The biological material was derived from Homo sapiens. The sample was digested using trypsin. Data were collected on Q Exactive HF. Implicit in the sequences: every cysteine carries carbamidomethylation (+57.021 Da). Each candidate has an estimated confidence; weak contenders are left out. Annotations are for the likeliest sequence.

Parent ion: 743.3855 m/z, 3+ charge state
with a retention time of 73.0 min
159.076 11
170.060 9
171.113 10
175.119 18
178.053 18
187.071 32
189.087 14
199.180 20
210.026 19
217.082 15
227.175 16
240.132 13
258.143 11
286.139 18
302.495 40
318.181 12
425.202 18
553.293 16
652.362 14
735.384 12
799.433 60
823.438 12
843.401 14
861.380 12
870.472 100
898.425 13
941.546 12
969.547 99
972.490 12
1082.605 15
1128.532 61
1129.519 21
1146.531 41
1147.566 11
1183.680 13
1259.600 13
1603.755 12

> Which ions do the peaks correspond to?
159.076 is a2; 171.113 is internal AV; 187.071 is b2; 258.143 is a3; 286.139 is b3; 318.181 is internal VAF; 425.202 is y3; 553.293 is y4; 652.362 is y5; 799.433 is y6; 870.472 is y7; 898.425 is b8; 969.547 is y8; 1082.605 is y9; 1128.532 is b10-H2O; 1129.519 is b10-NH3; 1146.531 is b10; 1183.680 is y10; 1259.600 is b11

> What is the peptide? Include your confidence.
DAVEKPQ[Deamidated]EFTIVAFVKYDK (probable)

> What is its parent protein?
Apolipoprotein B-100 (APOB, P04114), residues 2044 to 2062.

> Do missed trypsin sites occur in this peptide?
It contains 1, located after K16.